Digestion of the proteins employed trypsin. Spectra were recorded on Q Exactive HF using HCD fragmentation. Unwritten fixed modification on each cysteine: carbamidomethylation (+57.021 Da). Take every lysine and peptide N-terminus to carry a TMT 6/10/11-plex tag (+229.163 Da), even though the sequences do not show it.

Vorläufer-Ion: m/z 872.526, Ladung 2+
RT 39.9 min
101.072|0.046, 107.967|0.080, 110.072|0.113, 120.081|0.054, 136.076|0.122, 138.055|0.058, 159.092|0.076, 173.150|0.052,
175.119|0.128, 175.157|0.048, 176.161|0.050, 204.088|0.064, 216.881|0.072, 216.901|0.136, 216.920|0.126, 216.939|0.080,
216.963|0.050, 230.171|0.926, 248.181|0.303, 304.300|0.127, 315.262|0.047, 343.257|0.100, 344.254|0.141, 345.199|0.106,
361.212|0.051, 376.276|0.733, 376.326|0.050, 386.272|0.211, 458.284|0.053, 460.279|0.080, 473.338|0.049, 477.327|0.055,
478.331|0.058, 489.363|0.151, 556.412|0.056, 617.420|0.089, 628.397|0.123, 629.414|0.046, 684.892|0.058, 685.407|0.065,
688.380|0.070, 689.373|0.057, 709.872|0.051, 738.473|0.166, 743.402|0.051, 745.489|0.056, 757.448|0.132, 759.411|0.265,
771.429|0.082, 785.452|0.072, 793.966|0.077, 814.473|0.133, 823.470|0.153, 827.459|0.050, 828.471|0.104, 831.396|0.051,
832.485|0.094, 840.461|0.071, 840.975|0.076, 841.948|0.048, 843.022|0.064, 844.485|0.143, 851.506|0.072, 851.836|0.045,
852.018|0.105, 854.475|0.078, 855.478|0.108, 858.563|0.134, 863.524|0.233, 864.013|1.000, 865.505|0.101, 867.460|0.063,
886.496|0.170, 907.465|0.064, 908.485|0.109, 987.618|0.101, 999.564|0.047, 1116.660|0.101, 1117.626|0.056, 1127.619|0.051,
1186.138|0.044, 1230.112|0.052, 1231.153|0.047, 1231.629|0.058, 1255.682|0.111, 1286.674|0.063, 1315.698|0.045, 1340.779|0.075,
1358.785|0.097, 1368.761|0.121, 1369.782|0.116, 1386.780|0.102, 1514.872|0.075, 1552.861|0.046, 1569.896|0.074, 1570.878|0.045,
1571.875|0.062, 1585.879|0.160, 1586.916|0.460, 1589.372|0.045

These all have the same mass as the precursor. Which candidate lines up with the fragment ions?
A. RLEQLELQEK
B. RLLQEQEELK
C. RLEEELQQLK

It is C, RLEEELQQLK.

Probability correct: 99%
Matched peaks: 864.013 (p-NH3++), 230.171 (cleaved tag), 376.276 (y(1)+), 863.524 (p-H2O++), 386.272 (b(1)+), 886.496 (b(5)+), 489.363 (y(2)+), 858.563 (y(5)+), 757.448 (b(4)+), 628.397 (b(3)+), 1368.761 (b(9)+), 1255.682 (b(8)+), 1116.660 (y(7)+), 987.618 (y(6)+), 1358.785 (y(9)+), 617.420 (y(3)+), 1340.779 (y(9)-H2O+), 684.892 (b(9)++), 745.489 (y(4)+), 1127.619 (b(7)+), 999.564 (b(6)+), 101.072 (Imm-Q)